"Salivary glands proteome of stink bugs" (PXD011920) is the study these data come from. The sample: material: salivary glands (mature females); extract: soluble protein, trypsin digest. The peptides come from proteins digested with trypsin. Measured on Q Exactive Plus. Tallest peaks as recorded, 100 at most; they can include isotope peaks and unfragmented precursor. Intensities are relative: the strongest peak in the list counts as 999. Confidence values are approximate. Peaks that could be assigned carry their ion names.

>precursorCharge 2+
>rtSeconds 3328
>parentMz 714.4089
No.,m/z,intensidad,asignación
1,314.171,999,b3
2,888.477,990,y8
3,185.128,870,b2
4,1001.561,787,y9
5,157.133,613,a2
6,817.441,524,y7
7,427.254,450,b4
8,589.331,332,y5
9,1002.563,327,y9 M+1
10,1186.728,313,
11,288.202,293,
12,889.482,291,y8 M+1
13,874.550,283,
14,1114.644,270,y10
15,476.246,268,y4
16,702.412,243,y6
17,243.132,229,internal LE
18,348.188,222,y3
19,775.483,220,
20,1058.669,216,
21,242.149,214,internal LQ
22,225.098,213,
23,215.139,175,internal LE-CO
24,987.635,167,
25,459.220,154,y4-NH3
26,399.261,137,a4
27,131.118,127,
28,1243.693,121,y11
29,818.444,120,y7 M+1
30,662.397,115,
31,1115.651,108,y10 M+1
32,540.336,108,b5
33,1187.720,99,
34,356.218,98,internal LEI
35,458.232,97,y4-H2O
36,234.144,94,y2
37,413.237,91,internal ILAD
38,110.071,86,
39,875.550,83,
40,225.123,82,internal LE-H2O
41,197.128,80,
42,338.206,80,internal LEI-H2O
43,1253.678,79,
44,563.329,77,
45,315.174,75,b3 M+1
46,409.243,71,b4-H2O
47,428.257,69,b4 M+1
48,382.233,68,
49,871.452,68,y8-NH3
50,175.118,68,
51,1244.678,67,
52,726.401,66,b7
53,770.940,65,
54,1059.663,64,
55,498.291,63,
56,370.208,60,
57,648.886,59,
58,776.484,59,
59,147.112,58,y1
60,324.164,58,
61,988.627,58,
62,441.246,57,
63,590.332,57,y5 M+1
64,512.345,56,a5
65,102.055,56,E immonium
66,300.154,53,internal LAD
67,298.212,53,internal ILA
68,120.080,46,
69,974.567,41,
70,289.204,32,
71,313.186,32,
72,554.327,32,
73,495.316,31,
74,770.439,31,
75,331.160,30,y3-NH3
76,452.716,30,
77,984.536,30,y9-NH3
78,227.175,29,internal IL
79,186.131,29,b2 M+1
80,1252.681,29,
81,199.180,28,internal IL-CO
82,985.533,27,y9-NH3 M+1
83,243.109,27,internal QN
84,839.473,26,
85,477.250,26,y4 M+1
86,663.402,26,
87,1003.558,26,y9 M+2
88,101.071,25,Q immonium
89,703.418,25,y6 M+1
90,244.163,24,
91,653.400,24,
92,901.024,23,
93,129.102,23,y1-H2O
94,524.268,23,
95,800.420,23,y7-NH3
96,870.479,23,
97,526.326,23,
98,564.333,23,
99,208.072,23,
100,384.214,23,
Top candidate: ALEILADILQNSK (confidence 99%)
PTMs: none
Mass error: +0.1 ppm
Bonds covered: 11 of 12
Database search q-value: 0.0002
Precursor neutral mass: 1426.803 Da
Residues whose order the peaks leave open: A1-L2